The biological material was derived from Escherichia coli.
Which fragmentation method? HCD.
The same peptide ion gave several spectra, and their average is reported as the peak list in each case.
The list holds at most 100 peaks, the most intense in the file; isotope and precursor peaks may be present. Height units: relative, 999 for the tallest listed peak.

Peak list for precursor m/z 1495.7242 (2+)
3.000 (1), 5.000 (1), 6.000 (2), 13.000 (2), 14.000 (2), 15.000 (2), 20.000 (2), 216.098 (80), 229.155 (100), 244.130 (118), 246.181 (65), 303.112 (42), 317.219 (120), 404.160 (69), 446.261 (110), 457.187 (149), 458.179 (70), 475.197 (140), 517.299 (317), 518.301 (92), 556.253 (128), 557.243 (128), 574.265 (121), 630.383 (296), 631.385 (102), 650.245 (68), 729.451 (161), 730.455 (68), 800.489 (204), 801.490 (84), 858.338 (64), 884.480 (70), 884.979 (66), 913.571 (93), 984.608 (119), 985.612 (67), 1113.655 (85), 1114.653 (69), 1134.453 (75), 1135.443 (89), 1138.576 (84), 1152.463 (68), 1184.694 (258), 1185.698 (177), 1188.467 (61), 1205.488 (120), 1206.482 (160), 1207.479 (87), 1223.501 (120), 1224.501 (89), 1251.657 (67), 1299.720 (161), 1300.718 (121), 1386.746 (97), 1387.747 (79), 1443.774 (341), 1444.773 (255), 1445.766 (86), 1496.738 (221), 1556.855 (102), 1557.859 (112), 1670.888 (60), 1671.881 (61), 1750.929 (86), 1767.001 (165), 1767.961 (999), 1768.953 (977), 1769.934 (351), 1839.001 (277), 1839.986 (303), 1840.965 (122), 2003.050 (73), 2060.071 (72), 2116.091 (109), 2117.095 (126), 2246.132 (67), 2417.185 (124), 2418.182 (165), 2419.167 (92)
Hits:
1. GMNTAVGDEGGYAPNLGSN(deam)AEALAVIAEAVK (confidence 99%)
Chemical formula: C127H204N34O47S
Calculated monoisotopic mass: 2989.4339 Da
Bond coverage: 23 of 30
Protein match: Enolase (eno, P0A6P9)
Residues: 201-231
Fragment annotation:
y2 246.18
y3 317.22
y4 446.26
y5 517.30
y6 630.38
y7 729.45
y8 800.49
y9 913.57
y10 984.61
y11 1113.66
y12 1184.69
y13 1299.72
y14 1386.75
y15 1443.77
y16 1556.86
y17 1670.89
y18 1767.96
y18(2+) 884.48
y19 1839.00
y22 2116.09
y25 2417.19
b3 303.11
b4 404.16
b5 475.20
b6 574.27
b12 1152.46
b13 1223.50
y2-NH3 229.16
y18-NH3 1750.93
b5-H2O 457.19
b6-H2O 556.25
b6-NH3 557.24
b9-NH3 858.34
b12-H2O 1134.45
b12-NH3 1135.44
b13-H2O 1205.49
b13-NH3 1206.48
int(NT) 216.10
y5 iso1 518.30
y6 iso1 631.39
y7 iso1 730.46
y8 iso1 801.49
y18(2+) iso1 884.98
y10 iso1 985.61
y11 iso1 1114.65
y12 iso1 1185.70
b13-NH3 iso1 1207.48
b13 iso1 1224.50
y13 iso1 1300.72
y14 iso1 1387.75
y15 iso1 1444.77
y15 iso2 1445.77
y16 iso1 1557.86
y17 iso1 1671.88
y18 iso1 1768.95
y18 iso2 1769.93
y19 iso1 1839.99
y19 iso2 1840.97
y22 iso1 2117.10
y25 iso1 2418.18
y25 iso2 2419.17